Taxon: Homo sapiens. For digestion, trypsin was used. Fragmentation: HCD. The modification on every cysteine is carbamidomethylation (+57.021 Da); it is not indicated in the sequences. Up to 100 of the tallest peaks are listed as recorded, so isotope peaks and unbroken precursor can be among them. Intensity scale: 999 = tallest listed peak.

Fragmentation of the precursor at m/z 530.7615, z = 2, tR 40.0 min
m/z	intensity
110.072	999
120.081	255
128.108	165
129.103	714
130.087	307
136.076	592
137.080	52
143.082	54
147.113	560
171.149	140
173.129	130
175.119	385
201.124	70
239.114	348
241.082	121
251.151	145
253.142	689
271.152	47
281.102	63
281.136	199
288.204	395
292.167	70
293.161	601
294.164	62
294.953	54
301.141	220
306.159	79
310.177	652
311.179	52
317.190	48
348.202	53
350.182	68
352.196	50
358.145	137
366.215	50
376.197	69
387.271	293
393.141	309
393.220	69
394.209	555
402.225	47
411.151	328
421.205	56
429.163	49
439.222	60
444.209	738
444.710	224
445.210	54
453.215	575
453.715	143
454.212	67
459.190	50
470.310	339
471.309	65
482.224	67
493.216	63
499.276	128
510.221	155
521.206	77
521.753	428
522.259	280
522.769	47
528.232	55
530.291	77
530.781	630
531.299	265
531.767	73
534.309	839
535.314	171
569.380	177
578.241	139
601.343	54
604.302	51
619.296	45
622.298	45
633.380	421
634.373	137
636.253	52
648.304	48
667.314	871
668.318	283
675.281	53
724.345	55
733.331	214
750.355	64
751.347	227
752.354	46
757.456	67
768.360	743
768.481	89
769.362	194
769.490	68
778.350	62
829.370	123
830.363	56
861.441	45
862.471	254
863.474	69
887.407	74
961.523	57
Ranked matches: {"(+42.01)-IHTPMEYK": "99%"}
Modified residues: acetylation on the N-terminus; Formula: C48H73N11O14S; Mass error: +2.4 ppm; Intensity explained: 55%; Bonds covered: 6 of 7; Species: Homo sapiens; Measured neutral mass: 1059.508 Da; Stretches of unproven order: P4-M5
Ion assignments: 110.072 is imm. H | 128.108 is a1 | 129.103 is y1-H2O | 130.087 is y1-NH3 | 136.076 is imm. Y | 137.080 is imm. Y 13C | 147.113 is y1 | 239.114 is int(HT) | 292.167 is y2-H2O | 293.161 is b2 | 294.164 is b2 13C | 310.177 is y2 | 311.179 is y2 13C | 358.145 is int(PME) | 366.215 is a3 | 376.197 is b3-H2O | 394.209 is b3 | 421.205 is y3-H2O | 439.222 is y3 | 444.209 is y7-H2O++ | 444.710 is y7-H2O++ 13C | 445.210 is y7-H2O++ 13C2 | 453.215 is y7++ | 453.715 is y7++ 13C | 459.190 is int(TPME) | 521.206 is int(PMEY) | 521.753 is precursor-H2O++ | 522.259 is precursor-H2O++ 13C | 622.298 is b5 | 667.314 is y5 | 668.318 is y5 13C | 733.331 is b6-H2O | 750.355 is y6-H2O | 751.347 is b6 | 752.354 is b6 13C | 768.360 is y6 | 769.362 is y6 13C | 887.407 is y7-H2O